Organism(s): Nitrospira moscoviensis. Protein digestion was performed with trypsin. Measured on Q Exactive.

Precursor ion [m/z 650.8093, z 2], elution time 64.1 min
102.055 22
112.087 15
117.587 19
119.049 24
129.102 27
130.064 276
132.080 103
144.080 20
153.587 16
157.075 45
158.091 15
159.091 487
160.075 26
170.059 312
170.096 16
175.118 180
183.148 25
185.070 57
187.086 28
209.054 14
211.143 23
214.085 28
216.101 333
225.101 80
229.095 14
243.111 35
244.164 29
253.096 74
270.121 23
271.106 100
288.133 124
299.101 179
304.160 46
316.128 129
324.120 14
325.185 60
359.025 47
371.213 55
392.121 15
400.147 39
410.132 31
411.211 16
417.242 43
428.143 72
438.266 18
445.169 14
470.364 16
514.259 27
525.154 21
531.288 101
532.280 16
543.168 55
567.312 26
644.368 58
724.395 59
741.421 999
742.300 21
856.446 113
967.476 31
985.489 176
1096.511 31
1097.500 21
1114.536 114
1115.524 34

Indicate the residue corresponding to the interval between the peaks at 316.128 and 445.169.
The separation is 129.041, consistent with glutamate (E) at residue mass 129.043.

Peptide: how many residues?
It contains 10 residues.

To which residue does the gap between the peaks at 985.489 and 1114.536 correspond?
The residue mass of glutamate (E) is 129.043, which matches the gap of 129.047.

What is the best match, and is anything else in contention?
  WEEDPLNLER [99%]

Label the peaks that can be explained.
175.12 [y1], 304.16 [y2], 417.24 [y3], 531.29 [y4], 644.37 [y5], 741.42 [y6], 371.21 [y6^2], 856.45 [y7], 985.49 [y8], 1114.54 [y9], 316.13 [b2], 445.17 [b3], 158.09 [y1-NH3], 514.26 [y4-NH3], 724.40 [y6-NH3], 967.48 [y8-H2O], 1097.50 [y9-NH3], 288.13 [a2], 183.15 [internal PL-CO], 211.14 [internal PL], 325.19 [internal PLN], 438.27 [internal PLNL], 567.31 [internal PLNLE], 102.06 [immonium E], 112.09 [immonium R-NH3], 159.09 [immonium W]

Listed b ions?
b2 and b3.